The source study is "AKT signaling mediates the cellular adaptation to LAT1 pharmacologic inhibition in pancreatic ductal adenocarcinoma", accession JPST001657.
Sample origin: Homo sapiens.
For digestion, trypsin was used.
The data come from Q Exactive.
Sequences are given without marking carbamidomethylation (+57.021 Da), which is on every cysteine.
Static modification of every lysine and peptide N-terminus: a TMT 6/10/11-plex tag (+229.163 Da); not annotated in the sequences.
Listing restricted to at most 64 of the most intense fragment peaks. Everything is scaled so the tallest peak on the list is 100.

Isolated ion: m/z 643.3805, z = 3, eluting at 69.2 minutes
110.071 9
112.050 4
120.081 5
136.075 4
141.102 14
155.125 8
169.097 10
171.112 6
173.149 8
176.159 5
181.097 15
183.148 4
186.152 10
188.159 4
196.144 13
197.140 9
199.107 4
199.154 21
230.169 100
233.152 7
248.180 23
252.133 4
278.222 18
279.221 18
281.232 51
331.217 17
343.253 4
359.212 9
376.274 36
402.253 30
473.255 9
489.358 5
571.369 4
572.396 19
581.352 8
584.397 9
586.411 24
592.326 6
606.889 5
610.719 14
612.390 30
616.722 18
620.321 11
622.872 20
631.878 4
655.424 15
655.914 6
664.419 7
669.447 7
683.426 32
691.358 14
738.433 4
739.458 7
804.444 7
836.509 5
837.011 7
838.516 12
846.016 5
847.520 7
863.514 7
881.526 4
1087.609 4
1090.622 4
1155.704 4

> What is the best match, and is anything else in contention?
ENFALKT(ph)PLK, 0.99

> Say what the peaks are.
376.274 -> y1 +K, 489.358 -> y2 +L, 586.411 -> y3 +P, 359.212 -> b1 +E, 473.255 -> b2 +N, 620.321 -> b3 +F, 691.358 -> b4 +A, 804.444 -> b5 +L, 581.352 -> b6++ +K, 669.447 -> y4-H3PO4, 622.872 -> b7-H3PO4++, 331.217 -> a1, 592.326 -> a3, 610.719 -> p-H3PO4+++, 120.081 -> Imm-F, 230.169 -> intact tag

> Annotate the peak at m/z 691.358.
Identity of m/z 691.358: b4 - the first 4 residues (ENFA), charge 1+.